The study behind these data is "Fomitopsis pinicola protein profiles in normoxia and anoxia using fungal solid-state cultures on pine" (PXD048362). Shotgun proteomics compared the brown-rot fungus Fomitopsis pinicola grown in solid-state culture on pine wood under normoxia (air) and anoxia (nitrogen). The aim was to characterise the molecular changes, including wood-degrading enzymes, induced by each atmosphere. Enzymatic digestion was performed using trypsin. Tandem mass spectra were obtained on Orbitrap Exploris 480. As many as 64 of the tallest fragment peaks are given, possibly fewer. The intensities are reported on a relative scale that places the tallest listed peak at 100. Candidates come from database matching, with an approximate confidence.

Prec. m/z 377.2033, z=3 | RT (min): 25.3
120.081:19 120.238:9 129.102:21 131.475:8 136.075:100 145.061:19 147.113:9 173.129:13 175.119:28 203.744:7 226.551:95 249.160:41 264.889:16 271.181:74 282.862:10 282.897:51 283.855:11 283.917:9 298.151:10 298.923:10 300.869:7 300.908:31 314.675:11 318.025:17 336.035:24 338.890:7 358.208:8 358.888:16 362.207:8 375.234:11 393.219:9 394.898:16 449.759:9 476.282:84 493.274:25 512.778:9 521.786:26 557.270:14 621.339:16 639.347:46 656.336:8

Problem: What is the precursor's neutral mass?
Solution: Using (m/z − 1.00728) × 3, the mass is 1128.588 Da.

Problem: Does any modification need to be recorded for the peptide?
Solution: Nope.

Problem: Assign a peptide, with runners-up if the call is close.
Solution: {"SGSIEDLRPR": "99%"}

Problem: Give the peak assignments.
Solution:
271.181 y4²⁺
175.119 y1
521.786 y9²⁺
493.274 y8²⁺
145.061 b2
449.759 y7²⁺
393.219 y6²⁺
512.778 y9-H2O²⁺

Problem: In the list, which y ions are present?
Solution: y1, y4, y6, y7, y8 and y9.

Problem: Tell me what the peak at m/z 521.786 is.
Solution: The ion y9²⁺ accounts for m/z 521.786: the last 9 residues (GSIEDLRPR), charge 2+.